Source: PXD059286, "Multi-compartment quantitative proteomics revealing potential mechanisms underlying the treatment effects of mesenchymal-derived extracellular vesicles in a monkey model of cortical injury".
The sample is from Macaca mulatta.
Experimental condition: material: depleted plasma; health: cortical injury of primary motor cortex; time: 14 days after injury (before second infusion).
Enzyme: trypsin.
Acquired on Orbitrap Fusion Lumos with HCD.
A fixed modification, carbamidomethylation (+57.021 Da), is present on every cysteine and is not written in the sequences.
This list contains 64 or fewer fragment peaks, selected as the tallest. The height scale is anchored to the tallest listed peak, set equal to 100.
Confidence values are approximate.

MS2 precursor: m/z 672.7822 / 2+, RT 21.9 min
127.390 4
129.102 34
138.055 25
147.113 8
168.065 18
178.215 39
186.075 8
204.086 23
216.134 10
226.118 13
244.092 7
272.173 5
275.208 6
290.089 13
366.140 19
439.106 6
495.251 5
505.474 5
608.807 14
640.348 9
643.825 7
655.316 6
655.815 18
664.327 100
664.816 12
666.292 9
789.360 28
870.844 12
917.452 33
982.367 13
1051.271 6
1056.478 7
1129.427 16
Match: SKFEECCQEK
Probability correct: 80%
Measured neutral mass: 1343.550 Da
Peak assignments: 147.113 y1 +K, 982.367 y7, 1129.427 y8 +F, 216.134 b2 +SK, 129.102 y1-H2O